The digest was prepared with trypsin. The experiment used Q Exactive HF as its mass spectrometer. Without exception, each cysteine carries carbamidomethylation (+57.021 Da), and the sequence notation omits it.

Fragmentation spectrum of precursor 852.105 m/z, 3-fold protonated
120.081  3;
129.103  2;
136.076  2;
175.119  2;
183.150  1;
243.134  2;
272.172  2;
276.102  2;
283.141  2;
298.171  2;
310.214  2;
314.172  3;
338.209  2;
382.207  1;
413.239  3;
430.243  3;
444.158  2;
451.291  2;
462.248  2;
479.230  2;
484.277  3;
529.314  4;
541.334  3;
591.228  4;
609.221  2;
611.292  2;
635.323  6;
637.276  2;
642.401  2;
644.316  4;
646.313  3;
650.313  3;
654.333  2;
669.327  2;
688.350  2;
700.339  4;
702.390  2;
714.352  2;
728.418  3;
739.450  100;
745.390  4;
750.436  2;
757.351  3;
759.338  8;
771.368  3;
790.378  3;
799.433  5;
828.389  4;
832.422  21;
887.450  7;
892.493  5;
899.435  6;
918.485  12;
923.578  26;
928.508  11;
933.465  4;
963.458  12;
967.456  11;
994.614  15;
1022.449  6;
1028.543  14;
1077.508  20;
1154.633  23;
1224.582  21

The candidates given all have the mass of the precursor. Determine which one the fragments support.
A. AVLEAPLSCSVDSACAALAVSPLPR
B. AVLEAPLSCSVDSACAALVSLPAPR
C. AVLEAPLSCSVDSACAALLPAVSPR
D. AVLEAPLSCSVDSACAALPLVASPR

AVLEAPLSCSVDSACAALPLVASPR, option D.

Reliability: high
Assignments:
y1+ 175.119
y2+ 272.172
y4+ 430.243
y5+ 529.314
y6+ 642.401
y7+ 739.450
y9+ 923.578
y10+ 994.614
y11+ 1154.633
y17++ 887.450
b4+ 413.239
b5+ 484.277
b12-H2O+ 1224.582
internal LE 243.134
internal PLV 310.214
internal LEA 314.172